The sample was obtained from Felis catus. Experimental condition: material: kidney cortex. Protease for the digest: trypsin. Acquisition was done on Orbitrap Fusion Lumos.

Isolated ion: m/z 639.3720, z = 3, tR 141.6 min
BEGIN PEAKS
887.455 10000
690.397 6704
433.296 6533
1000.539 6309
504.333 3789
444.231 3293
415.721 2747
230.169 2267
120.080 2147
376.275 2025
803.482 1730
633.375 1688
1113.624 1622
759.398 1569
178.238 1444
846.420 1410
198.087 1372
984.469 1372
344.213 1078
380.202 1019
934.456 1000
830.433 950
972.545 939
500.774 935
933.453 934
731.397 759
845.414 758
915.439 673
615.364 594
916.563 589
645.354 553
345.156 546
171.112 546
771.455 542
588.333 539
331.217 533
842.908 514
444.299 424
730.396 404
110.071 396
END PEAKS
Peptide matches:
1. (tmt)-NPFGNAGLLLGEAGK(tmt) [0.99]
Modified residues: a TMT 6/10/11-plex tag on the N-terminus and a TMT 6/10/11-plex tag on K15; Elemental formula: C81[13C]8H144N20[15N]2O24; Source protein: Very long-chain specific acyl-CoA dehydrogenase, mitochondrial (ACADVL, A0ABI7XNW4); Taxon: Felis catus; Residues whose order the peaks leave open: P2-F3
Annotated peaks: 120.080 [imm F], 171.112 [GL internal], 230.169 [intact tag], 344.213 [b1], 376.275 [y1], 433.296 [y2], 504.333 [y3], 588.333 [b3], 615.364 [y4-H2O], 633.375 [y4], 645.354 [b4], 690.397 [y5], 731.397 [a5], 759.398 [b5], 803.482 [y6], 830.433 [b6], 887.455 [b7], 916.563 [y7], 972.545 [a8], 1000.539 [b8], 1113.624 [b9]